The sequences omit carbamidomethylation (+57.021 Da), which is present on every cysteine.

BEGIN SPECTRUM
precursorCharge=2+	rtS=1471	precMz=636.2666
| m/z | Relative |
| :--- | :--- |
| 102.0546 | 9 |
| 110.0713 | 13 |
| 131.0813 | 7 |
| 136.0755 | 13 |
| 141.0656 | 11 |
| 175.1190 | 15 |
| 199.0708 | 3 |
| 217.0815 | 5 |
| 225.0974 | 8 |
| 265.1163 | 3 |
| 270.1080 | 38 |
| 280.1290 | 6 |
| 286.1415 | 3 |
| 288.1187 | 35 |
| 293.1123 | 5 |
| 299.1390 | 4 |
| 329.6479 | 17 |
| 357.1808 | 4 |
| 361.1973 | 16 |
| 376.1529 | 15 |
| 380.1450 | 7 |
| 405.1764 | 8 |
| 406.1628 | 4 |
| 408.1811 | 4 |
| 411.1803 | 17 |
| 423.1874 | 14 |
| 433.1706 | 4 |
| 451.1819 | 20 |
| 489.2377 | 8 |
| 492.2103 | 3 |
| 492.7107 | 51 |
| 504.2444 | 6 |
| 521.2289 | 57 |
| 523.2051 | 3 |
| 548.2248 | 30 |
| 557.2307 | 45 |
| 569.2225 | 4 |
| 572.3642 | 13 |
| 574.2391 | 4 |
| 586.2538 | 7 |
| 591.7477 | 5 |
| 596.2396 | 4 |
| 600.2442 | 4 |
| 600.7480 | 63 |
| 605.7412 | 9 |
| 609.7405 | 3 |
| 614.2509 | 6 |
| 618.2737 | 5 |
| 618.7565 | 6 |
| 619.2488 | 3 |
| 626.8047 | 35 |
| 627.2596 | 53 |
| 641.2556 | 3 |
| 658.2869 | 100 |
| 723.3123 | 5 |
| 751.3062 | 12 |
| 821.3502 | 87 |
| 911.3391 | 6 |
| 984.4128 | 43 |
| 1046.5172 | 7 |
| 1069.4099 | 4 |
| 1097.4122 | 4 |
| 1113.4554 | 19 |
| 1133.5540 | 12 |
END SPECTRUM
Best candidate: ASEYYHCWR (confident)
Modifications: only the fixed ones
Formula: C57H74N16O16S
Calculated monoisotopic mass: 1270.5189 Da
Intensity explained: 84%
Bonds covered: 8 of 8
Neutral mass: 1270.519 Da
What each peak is: 102.0546 Imm-E, 110.0713 Imm-H, 131.0813 a2, 136.0755 Imm-Y, 141.0656 b2-H2O, 175.1190 y1, 199.0708 SE-H2O internal, 217.0815 SE internal, 265.1163 EY-CO internal, 270.1080 b3-H2O, 288.1187 b3, 293.1123 EY internal, 329.6479 y4^2+, 361.1973 y2, 376.1529 b6^2+, 380.1450 SEY internal, 411.1803 y5^2+, 423.1874 a4, 433.1706 b4-H2O, 451.1819 b4, 492.7107 y6^2+, 521.2289 y3, 548.2248 y7-H2O^2+, 557.2307 y7^2+, 586.2538 a5, 591.7477 y8-H2O^2+, 596.2396 b5-H2O, 600.7480 y8^2+, 614.2509 b5, 627.2596 prec-H2O^2+, 641.2556 y4-NH3, 658.2869 y4, 723.3123 a6, 751.3062 b6, 821.3502 y5, 911.3391 b7, 984.4128 y6, 1097.4122 b8, 1113.4554 y7

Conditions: Recorded for this sample: run type: standard. Fragmentation technique: HCD. Source: synthetic peptides.